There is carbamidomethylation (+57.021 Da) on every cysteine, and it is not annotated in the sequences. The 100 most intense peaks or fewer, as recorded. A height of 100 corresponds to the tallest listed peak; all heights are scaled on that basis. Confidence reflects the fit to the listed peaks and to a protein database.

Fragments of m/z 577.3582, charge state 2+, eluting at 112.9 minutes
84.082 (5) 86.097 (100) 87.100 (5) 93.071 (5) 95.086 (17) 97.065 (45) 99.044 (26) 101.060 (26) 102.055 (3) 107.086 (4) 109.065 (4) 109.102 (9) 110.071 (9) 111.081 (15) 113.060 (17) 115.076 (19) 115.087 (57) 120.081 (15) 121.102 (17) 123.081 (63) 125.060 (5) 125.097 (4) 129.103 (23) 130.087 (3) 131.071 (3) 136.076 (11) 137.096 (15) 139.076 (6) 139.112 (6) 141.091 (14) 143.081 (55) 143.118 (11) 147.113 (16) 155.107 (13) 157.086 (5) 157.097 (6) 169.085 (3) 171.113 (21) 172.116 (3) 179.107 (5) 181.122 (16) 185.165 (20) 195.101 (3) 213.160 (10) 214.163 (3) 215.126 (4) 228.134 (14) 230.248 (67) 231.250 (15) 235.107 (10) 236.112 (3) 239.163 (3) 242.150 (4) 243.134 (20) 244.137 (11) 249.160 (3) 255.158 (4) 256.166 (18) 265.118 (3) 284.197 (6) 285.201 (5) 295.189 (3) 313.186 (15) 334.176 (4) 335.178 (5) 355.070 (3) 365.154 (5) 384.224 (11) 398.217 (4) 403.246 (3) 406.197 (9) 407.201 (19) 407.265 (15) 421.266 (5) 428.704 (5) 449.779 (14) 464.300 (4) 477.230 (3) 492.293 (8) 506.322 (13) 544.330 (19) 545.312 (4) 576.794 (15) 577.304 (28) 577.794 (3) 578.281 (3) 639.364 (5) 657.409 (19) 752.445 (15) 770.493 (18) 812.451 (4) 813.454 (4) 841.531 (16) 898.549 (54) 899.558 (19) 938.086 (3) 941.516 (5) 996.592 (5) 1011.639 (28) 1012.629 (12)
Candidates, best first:
* [Carbamyl]-VLGALLHFLK (99%)
Modifications: carbamylation on the N-terminus
Calculated monoisotopic mass: 1152.7019 Da
Precursor error: -0.1 ppm
Cleavages seen: 8 of 9
From protein: Protein 4.2 (EPB42, P16452)
Organism: Homo sapiens
Stretches of unproven order: F8-L9
Interpreted peaks: 84.082 = immonium K-17, 86.097 = immonium L/I, 87.100 = immonium L/I+i, 110.071 = immonium H, 115.087 = a1, 120.081 = immonium F, 129.103 = y1-18, 130.087 = y1-17, 143.081 = b1, 147.113 = y1, 242.150 = internal LGA, 256.166 = b2, 313.186 = b3, 384.224 = b4, 398.217 = internal LHF, 407.265 = y3, 421.266 = y7^2, 449.779 = y8^2, 506.322 = y9^2, 544.330 = y4, 657.409 = y5, 770.493 = y6, 841.531 = y7, 898.549 = y8, 899.558 = y8+i, 1011.639 = y9

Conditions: The analysed material came from Homo sapiens. The sample: material: lung tissue; clinical group: adjacent non-malignant lung tissue; method: nanoLC-MS/MS, Q Exactive Plus, data-dependent, label-free. Cleavage enzyme: trypsin. The fragments were produced by HCD.